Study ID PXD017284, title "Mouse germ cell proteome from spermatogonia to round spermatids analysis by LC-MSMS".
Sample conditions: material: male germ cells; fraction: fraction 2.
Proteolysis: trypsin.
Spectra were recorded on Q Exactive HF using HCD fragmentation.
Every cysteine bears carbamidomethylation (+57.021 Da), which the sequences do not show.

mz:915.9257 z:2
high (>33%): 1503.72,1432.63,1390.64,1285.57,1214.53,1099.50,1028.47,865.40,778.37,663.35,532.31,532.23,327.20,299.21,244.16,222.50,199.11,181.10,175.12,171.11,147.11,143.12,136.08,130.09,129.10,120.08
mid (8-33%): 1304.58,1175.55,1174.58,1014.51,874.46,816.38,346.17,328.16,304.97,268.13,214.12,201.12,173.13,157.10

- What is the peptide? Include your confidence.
  ISPTFADAYSN[Deamidated]MGNTLK - 99%

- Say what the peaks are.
  147.11: y1 +K, 532.31: y5, 663.35: y6 +M, 778.37: y7 +N[Deamidated], 865.40: y8 +S, 1028.47: y9 +Y, 1099.50: y10 +A, 1214.53: y11 +D, 1285.57: y12 +A, 1432.63: y13 +F, 201.12: b2 +IS, 129.10: y1-H2O, 130.09: y1-NH3, 173.13: a2, 171.11: internal PT-CO, 181.10: internal PT-H2O, 199.11: internal PT, 328.16: internal PTF-H2O, 346.17: internal PTF, 120.08: Imm-F, 136.08: Imm-Y

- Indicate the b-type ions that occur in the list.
  b2.

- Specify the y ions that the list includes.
  y1, y5, y6, y7, y8, y9, y10, y11, y12 and y13.

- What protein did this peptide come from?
  UDP-N-acetylglucosamine--peptide N-acetylglucosaminyltransferase 110 kDa subunit (Ogt, Q8CGY8), residues 390 to 406.